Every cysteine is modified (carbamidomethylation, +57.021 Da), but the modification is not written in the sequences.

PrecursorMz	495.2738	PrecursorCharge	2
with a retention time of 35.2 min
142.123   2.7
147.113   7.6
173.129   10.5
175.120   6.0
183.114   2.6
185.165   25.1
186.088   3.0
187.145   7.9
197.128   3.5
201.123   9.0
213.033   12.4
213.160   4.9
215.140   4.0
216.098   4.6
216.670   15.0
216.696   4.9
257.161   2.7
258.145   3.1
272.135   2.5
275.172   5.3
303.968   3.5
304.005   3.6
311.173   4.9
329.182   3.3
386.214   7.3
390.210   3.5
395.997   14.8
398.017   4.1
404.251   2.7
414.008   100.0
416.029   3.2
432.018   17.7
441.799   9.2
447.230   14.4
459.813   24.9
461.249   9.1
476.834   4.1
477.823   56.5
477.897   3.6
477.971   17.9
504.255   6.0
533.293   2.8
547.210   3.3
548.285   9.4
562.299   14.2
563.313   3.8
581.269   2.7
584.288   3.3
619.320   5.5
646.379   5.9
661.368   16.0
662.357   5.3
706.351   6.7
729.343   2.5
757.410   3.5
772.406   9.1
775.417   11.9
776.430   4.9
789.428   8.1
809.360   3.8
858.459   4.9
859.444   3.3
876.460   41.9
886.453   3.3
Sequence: ISQVTWQK (0.99)
Formula: C45H72N12O13; Share of listed intensity explained: 25%; Cleavages seen: 7 of 7; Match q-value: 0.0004; Order taken from the database: none
Explained peaks: y1 = 147.113; a2 = 173.129; b2-H2O = 183.114; b2 = 201.123; y2-H2O = 257.161; y2-NH3 = 258.145; y2 = 275.172; b3-H2O = 311.173; b3 = 329.182; y6-H2O 2+ = 386.214; y3 = 461.249; y4 = 562.299; y5 = 661.368; y6-NH3 = 772.406; y6 = 789.428; y7 = 876.460

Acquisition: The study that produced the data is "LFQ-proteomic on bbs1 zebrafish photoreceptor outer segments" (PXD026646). Sample from Danio rerio. Outer segments isolated from dissected retinae, sucrose gradient enrichment, iST kit digestion (trypsin), iRT spike-in; nanoLC C18 (M-Class) on Q Exactive HF-X, DDA top20 HCD, label-free quantification. Protease for the digest: trypsin. The experiment used HCD for fragmentation.